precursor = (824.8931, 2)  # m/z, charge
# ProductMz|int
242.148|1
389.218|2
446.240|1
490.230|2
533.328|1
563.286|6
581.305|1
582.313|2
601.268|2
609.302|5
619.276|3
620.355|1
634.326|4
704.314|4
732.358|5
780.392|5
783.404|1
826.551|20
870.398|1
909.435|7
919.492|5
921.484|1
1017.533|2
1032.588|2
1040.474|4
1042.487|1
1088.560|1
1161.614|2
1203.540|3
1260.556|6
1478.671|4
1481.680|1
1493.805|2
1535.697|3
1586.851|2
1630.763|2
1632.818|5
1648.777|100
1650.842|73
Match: IGAFGYMEC[+57.0215]SAK[+86.0368]TK
How sure: 85%
Modifications: carbamidomethylation on C9 and hydroxyisobutyrylation on K12
Mass error: +4.8 ppm
Matched intensity: 51%
Bond coverage: 10 of 13
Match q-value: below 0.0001
From protein: Transforming protein RhoA (Rhoa, Q9QUI0)
Residues: 151-164
Measured neutral mass: 1647.772 Da
Order taken from the database: A11-K14
Peak assignments:
b3	242.148
b4	389.218
b5	446.240
y4	533.328
a6	581.305
b6	609.302
y5	620.355
y11++	704.314
y6	780.392
y7	909.435
y8	1040.474
y9	1203.540
y10	1260.556
y12	1478.671
y13	1535.697
prec	1648.777

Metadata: The biological source of the sample is Mus musculus. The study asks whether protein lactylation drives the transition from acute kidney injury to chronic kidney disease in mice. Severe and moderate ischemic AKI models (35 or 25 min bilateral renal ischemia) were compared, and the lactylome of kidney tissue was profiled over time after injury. Conditions of this sample: material: kidney. Digested with trypsin. Instrument = timsTOF Pro. These are deconvoluted peaks, so an ion of higher charge, the precursor included, can appear at its 1+ m/z.